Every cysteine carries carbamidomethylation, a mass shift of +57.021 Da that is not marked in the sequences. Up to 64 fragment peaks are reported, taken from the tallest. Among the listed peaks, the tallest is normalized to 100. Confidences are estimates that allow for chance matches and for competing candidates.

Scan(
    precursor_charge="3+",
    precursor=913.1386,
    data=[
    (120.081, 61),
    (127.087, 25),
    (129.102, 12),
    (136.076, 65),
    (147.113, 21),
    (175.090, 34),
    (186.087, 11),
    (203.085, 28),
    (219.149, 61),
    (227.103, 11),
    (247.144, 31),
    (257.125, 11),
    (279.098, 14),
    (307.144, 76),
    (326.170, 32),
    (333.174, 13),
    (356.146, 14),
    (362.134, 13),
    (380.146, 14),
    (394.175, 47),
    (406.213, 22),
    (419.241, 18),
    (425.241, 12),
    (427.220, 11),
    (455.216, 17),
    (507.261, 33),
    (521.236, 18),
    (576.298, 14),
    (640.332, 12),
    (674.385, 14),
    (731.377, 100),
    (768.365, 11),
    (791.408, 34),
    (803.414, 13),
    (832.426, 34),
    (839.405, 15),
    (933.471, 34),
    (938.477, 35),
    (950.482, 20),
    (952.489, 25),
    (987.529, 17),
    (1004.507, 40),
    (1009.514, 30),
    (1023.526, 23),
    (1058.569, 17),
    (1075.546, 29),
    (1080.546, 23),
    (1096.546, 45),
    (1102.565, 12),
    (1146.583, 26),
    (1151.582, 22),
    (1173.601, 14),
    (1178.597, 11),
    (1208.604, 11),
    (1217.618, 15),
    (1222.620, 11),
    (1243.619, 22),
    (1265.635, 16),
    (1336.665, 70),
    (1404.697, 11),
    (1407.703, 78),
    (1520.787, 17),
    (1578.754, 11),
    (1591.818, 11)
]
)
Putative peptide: AYDPLAHALAGAAGGALAAAATTPLDVCK
How sure: 99%
Chemical formula: C120H193N33O38S | Bond coverage: 21 of 28 | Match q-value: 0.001
Explained peaks:
mz,ion
731.38,y6
1407.70,b16
307.14,y2
1336.67,b15
136.08,immonium Y
1004.51,y9
933.47,y8
832.43,y7
326.17,internal-DPL
1075.55,y10
1146.58,y11
952.49,b9
1080.55,b11
1023.53,b10
406.21,y3
1151.58,b12
147.11,y1
521.24,y4
419.24,internal-PLAH
1520.79,b17
839.41,b8
1217.62,y12
279.10,internal-YD
576.30,b12++
425.24,internal-PLDV
640.33,b14++
129.10,y1-H2O
1591.82,b18
1222.62,b13
427.22,internal-TPLD
257.13,internal-GAAG
186.09,internal-AGG
768.37,b7

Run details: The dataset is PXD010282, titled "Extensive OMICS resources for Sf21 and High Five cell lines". Organisms in this study: Spodoptera frugiperda and Trichoplusia ni. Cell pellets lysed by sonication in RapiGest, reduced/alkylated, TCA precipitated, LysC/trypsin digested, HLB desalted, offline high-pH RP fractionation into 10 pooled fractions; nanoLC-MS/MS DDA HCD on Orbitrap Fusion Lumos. Recorded for this sample: strain: Sf21; material: cells; extract: tryptic peptides, high pH reversed-phase prefractionated; method: MaxQuant Andromeda peak list, HCD FTMS. Peptides were produced with trypsin as the protease. Fragments with a clear isotope pattern were recalculated as singly charged ions.